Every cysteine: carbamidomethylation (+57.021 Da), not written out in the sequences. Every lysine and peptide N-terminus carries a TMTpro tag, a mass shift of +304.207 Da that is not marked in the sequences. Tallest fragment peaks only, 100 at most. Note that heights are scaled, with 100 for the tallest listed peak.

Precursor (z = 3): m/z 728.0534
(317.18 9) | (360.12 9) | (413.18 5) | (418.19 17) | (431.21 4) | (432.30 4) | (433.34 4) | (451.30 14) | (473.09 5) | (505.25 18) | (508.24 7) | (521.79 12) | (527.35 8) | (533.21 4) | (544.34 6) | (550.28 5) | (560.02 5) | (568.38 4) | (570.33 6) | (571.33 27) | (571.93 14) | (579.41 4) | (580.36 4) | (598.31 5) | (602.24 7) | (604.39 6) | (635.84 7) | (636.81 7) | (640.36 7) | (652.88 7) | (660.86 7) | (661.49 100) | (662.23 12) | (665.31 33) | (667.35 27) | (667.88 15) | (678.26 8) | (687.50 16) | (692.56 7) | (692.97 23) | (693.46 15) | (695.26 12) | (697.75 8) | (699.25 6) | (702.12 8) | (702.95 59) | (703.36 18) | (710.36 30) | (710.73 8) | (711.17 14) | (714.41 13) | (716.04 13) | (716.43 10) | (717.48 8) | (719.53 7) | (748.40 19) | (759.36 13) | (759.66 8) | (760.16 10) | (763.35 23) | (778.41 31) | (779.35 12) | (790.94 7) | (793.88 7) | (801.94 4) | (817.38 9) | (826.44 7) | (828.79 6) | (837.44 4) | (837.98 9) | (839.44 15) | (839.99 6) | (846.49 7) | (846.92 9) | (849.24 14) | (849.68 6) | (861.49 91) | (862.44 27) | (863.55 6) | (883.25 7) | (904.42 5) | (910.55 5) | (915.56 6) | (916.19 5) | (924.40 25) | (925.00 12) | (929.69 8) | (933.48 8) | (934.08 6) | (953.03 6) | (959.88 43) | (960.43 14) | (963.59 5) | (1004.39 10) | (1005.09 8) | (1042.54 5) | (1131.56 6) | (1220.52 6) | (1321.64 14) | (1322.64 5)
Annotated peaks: y3 317.18, y4 418.19, y5 505.25, b3 604.39, y12²⁺ 661.49, y6 665.31, b10²⁺ 667.35, b11²⁺ 702.95, b5 748.40, b12²⁺ 759.36, y7 778.41, y7+i 779.35, b13²⁺ 839.44, b6 861.49, b6+i 862.44, b15²⁺ 933.48, b16-H2O²⁺ 959.88, b17²⁺ 1004.39, y12 1321.64, y12+i 1322.64
Putative peptide: LADSGIPFDLALCSTAAR [very high, 99%]
PTMs: only the fixed ones
Calculated monoisotopic mass: 2181.1424 Da
Precursor error: -1.9 ppm
Intensity explained: 44%
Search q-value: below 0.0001
Protein match: Phosphohistidine phosphatase SixA (KY5_1713c, A0A291Q4R7)
Residues: 44-61
Taxon: Streptomyces formicae
Measured neutral mass: 2181.138 Da

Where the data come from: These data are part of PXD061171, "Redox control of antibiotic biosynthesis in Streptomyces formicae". organism=Streptomyces formicae. Enzyme: trypsin. Note that the data were acquired on Orbitrap Eclipse with CID fragmentation. Expect fragment mass errors of up to 0.5 m/z.